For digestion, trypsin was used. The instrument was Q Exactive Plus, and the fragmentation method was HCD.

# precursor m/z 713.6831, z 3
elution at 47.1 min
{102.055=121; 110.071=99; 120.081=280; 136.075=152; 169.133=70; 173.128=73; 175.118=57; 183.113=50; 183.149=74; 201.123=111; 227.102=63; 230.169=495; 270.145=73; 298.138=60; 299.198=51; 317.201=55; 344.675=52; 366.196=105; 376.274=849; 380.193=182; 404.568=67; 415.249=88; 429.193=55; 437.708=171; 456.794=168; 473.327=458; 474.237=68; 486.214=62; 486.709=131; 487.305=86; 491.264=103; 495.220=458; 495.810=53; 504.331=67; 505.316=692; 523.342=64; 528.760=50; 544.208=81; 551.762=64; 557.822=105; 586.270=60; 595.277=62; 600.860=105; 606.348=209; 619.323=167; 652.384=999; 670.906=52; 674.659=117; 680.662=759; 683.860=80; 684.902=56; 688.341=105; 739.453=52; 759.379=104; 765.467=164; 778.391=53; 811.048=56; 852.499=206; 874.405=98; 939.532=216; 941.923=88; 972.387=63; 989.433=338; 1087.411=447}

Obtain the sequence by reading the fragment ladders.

Precursor m/z 713.6831 at 3+ works out to 2138.027 Da neutral mass.

For the y series, read from the C-terminus and start from water plus a proton (19.018):
y1 376.274: +357.256 = K(+229.16)
y2 505.316: +129.042 = E
y3 652.384: +147.068 = F
y4 765.467: +113.083 = L/I
y5 852.499: +87.032 = S
y6 939.532: +87.033 = S
Final y -> MH+: 1199.50 = an unread stretch

The b-ion series, read from the N-terminus, with a start of 1.007 (one proton):
b1 317.201: +316.194 = S with the terminal +229.16
b3 491.264: +174.063 = maybe S + S
b4 619.323: +128.059 = Q
b? 972.387: +353.064 = an unread stretch
b? 1087.411: +115.024 = D

b 1087.411 plus y 939.532 differs from the neutral mass plus two protons by 113.10 = L/I

Result: [TMT6plex]-S{174.063}Q{353.064}DLSSLFEK[TMT6plex], incomplete where a mass is shown. Read L as L or I.

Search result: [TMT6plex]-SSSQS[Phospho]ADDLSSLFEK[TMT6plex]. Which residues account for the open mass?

- SS: calculated 174.064, observed 174.063
- S[Phospho]AD: calculated 353.062, observed 353.064
Calculated mass 2138.019 Da; observed 2138.027 Da.

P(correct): 0.99
Identified fragments: 102.055 -> immonium E; 120.081 -> immonium F; 173.128 -> int. LS-CO; 183.113 -> int. LS-H2O; 201.123 -> int. LS; 230.169 -> whole tag; 317.201 -> b1; 376.274 -> y1; 487.305 -> y2-H2O; 491.264 -> b3; 505.316 -> y2; 619.323 -> b4; 652.384 -> y3; 688.341 -> b5-H3PO4; 759.379 -> b6-H3PO4; 765.467 -> y4; 852.499 -> y5; 874.405 -> b7-H3PO4; 939.532 -> y6; 972.387 -> b7; 989.433 -> b8-H3PO4; 1087.411 -> b8